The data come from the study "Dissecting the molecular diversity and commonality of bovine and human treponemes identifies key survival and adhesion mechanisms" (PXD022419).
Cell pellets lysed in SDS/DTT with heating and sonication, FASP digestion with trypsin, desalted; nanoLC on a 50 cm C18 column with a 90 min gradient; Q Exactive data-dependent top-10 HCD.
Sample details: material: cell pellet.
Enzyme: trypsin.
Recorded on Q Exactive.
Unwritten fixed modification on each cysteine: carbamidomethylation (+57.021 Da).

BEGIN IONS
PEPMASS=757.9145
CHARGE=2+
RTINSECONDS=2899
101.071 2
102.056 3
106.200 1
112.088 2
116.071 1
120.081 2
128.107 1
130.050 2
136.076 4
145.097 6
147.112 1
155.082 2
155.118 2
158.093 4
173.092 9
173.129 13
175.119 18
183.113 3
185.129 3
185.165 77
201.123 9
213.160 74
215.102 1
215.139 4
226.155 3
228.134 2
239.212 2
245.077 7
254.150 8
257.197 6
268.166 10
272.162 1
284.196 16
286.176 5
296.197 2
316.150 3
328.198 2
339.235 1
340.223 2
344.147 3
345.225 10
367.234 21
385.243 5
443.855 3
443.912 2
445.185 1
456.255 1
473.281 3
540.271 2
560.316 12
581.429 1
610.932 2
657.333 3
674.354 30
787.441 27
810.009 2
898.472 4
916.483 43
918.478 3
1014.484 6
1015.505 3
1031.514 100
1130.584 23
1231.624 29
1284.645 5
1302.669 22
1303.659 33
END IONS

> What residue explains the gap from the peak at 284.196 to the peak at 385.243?
Between the peaks lies a gap of 101.047, matching threonine (T), for which the residue mass is 101.048.

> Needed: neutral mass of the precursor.
First m/z − 1.00728, then × 2: 1513.814 Da.

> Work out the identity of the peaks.
- 175.119: y1
- 345.225: y3
- 473.281: y4
- 560.316: y5
- 674.354: y6
- 787.441: y7
- 916.483: y8
- 1031.514: y9
- 1130.584: y10
- 1231.624: y11
- 1302.669: y12
- 213.160: b2
- 284.196: b3
- 385.243: b4
- 158.093: y1-NH3
- 328.198: y3-NH3
- 456.255: y4-NH3
- 657.333: y6-NH3
- 898.472: y8-H2O
- 1014.484: y9-NH3
- 1284.645: y12-H2O
- 367.234: b4-H2O
- 185.165: a2
- 145.097: internal AT-CO
- 155.082: internal AT-H2O
- 173.092: internal AT
- 173.129: internal TV-CO
- 183.113: internal TV-H2O
- 185.129: internal LA
- 201.123: internal TV
- 215.102: internal VD
- 228.134: internal LN
- 245.077: internal DE
- 254.150: internal ATV-H2O
- 268.166: internal LAT-H2O
- 272.162: internal ATV
- 286.176: internal LAT
- 316.150: internal TVD
- 344.147: internal VDE
- 101.071: imm(Q)
- 102.056: imm(E)
- 112.088: imm(R-NH3)

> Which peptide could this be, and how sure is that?
VLATVDELNSQGLR, probability 0.99

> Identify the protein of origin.
Magnesium-importing ATPase (mgtA, A0A0B7GW35, Treponema phagedenis), residues 305 to 318.